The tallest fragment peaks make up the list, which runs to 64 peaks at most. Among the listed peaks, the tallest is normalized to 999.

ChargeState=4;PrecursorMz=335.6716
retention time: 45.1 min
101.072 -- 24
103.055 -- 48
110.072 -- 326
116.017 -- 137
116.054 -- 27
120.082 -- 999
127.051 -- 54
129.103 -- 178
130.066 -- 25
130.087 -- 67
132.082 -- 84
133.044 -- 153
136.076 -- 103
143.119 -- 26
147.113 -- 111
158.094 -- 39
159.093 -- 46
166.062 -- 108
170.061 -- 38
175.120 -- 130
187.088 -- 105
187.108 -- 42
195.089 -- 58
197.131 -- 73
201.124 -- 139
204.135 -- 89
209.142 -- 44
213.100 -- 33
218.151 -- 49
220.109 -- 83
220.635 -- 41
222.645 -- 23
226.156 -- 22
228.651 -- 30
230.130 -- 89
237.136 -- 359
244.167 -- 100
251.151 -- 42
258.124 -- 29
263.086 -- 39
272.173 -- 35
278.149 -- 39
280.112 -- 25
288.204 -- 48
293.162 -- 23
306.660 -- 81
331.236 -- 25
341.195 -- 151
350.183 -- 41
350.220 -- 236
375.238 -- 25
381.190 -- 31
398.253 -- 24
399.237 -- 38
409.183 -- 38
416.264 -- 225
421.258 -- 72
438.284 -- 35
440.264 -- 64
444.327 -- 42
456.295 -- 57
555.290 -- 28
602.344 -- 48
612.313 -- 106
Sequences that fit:
* VHLAC[Carbamidomethyl]FGDVHGK, probability 99%
Chemical formula: C59H90N18O16S | Protein match: AB hydrolase-1 domain-containing protein (CAALFM_C600250WA, A0A1D8PPA2) | Position in protein: 255-266 | Taxon: Candida albicans | Observed mass: 1338.657 Da
Fragment matches:
110.072 → immonium H
120.082 → immonium F
129.103 → y1-H2O
130.087 → y1-NH3
133.044 → immonium C(cam)
147.113 → y1
187.108 → y2-NH3
195.089 → internal HG
204.135 → y2
209.142 → a2
220.635 → y4(2+)
237.136 → b2
251.151 → internal HL
278.149 → y5(2+)
306.660 → y6(2+)
341.195 → y3
350.220 → b3
409.183 → internal GDVH
421.258 → b4
440.264 → y4
555.290 → y5
612.313 → y6

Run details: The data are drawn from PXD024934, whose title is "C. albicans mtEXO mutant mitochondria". The biological material was derived from Candida albicans. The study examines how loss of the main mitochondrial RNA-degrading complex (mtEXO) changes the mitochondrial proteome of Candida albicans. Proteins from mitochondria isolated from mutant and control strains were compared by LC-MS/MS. Experimental condition: material: isolated mitochondria; extract: FASP trypsin digest. The enzyme used for digestion was trypsin. Acquisition: HCD on LTQ Orbitrap Elite.